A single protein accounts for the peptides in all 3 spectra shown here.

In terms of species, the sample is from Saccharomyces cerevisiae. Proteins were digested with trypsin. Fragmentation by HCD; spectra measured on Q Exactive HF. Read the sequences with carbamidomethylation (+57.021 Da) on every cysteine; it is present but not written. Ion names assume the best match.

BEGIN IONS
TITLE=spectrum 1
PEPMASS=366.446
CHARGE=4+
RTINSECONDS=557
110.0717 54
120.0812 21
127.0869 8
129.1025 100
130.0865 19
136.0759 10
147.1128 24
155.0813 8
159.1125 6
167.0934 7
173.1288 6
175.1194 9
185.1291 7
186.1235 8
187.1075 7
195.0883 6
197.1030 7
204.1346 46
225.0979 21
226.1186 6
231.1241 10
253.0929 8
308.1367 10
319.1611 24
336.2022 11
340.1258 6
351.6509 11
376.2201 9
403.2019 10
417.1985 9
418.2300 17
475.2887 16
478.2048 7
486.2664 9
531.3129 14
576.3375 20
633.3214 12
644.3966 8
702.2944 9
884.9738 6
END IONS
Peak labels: 147.11 [y1+ +K], 204.13 [y2+ +G], 319.16 [y3+ +D], 418.23 [y4+ +V], 531.31 [y5+ +I], 644.40 [y6+ +I], 187.11 [b2+ +VS], 129.10 [y1-H2O+], 130.09 [y1-NH3+], 186.12 [y2-H2O+], 159.11 [a2+], 340.13 [internal SHD], 110.07 [imm. H]
Rank 1: VSHDDKHIIVDGK
Conf.: 0.99
Alternative assignments: n/a

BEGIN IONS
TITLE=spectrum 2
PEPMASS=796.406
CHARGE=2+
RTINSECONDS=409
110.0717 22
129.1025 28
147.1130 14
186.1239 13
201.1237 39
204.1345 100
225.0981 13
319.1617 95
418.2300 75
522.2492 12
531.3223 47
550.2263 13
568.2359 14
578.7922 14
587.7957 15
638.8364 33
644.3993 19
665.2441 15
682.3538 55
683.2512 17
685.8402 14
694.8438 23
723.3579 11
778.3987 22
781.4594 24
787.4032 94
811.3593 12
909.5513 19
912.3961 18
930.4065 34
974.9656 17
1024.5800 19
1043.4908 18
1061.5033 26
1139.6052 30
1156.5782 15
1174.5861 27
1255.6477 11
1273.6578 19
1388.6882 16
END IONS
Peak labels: 147.11 [y1+ +K], 204.13 [y2+ +G], 319.16 [y3+ +D], 418.23 [y4+ +V], 644.40 [y6+ +II], 781.46 [y7+ +H], 909.55 [y8+ +K], 1024.58 [y9+ +D], 1139.61 [y10+ +D], 638.84 [y11++ +H], 682.35 [y12++ +S], 568.24 [b5+], 811.36 [b7+ +DK], 1061.50 [b9+ +HI], 1174.59 [b10+ +I], 587.80 [b10++], 1273.66 [b11+ +V], 1388.69 [b12+ +D], 694.84 [b12++], 723.36 [b13++ +G], 129.10 [y1-H2O+], 186.12 [y2-H2O+], 550.23 [b5-H2O+], 930.41 [b8-H2O+], 1043.49 [b9-H2O+], 522.25 [b9-H2O++], 1156.58 [b10-H2O+], 578.79 [b10-H2O++], 1255.65 [b11-H2O+], 685.84 [b12-H2O++], 201.12 [a2+], 787.40 [parent-H2O++], 225.10 [internal SH], 110.07 [imm. H]
Rank 1: EVSHDDKHIIVDGK
Conf.: 0.99
Alternative assignments: n/a

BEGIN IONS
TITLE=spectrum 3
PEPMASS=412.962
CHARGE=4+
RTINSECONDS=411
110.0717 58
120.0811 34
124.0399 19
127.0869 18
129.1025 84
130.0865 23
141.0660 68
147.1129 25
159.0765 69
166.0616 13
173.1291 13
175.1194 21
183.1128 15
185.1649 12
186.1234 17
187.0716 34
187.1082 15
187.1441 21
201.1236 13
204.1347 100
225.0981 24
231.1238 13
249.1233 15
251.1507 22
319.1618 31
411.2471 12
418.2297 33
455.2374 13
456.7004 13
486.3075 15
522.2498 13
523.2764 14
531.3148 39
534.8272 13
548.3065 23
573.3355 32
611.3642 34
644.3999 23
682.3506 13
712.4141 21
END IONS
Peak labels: 147.11 [y1+ +K], 204.13 [y2+ +G], 319.16 [y3+ +D], 418.23 [y4+ +V], 531.31 [y5+ +I], 644.40 [y6+ +I], 682.35 [y12++], 455.24 [y12+++], 187.07 [b2+ +GE], 129.10 [y1-H2O+], 130.09 [y1-NH3+], 186.12 [y2-H2O+], 187.11 [y2-NH3+], 159.08 [a2+], 225.10 [internal SH], 251.15 [internal HI], 110.07 [imm. H]
Rank 1: GEVSHDDKHIIVDGK
Conf.: 0.99
Alternative assignments: n/a

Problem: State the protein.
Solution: Glyceraldehyde-3-phosphate dehydrogenase 3 (TDH3, P00359).

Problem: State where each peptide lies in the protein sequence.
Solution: GEVSHDDKHIIVDGK (56-70), EVSHDDKHIIVDGK (57-70), VSHDDKHIIVDGK (58-70).

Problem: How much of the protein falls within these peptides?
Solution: 5% (15 of 332 residues).